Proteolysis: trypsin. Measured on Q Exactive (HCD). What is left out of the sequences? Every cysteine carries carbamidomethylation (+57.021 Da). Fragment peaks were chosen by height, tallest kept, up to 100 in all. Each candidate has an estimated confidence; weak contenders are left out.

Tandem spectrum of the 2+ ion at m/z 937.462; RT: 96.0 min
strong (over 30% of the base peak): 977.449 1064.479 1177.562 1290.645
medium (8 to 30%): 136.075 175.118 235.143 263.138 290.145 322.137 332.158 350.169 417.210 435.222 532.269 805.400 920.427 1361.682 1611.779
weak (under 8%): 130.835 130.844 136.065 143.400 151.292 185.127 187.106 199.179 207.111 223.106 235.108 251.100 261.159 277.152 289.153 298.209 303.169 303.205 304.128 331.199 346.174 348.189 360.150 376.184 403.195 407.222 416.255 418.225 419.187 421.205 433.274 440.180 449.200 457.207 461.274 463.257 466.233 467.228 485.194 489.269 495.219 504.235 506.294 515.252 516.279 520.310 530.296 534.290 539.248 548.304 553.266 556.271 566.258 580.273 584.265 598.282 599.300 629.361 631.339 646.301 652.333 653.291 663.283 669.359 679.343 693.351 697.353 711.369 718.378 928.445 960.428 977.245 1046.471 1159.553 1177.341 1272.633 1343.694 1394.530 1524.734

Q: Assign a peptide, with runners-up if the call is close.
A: YVSYALLSGDSSVLEDR, probability 0.99

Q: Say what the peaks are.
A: 1064.479 is y10, 1177.562 is y11, 977.449 is y9, 1290.645 is y12, 805.400 is y7, 322.137 is SYA internal, 1361.682 is y13, 235.143 is a2, 1611.779 is y15, 136.075 is immonium Y, 175.118 is y1, 263.138 is b2, 332.158 is b3-H2O, 435.222 is SYAL internal, 350.169 is b3, 290.145 is y2, 920.427 is y8, 532.269 is y4, 251.100 is SY internal, 419.187 is y3, 1524.734 is y14, 584.265 is b5, 697.353 is b6, 223.106 is SY-CO internal, 495.219 is b4-H2O, 235.108 is YA internal, 304.128 is SYA-H2O internal, 421.205 is VSYA internal, 1046.471 is y10-H2O, 348.189 is YAL internal, 679.343 is b6-H2O, 1159.553 is y11-H2O, 556.271 is a5, 566.258 is b5-H2O, 669.359 is a6, 631.339 is y5, 1272.633 is y12-H2O, 207.111 is YA-CO internal, 928.445 is precursor-H2O²⁺, 185.127 is AL internal, 960.428 is y9-NH3, 461.274 is YALL internal, 298.209 is ALL internal, 187.106 is VS internal

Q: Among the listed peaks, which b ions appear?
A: b2, b3, b5 and b6.

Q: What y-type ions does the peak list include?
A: y1, y2, y3, y4, y5, y7, y8, y9, y10, y11, y12, y13, y14 and y15.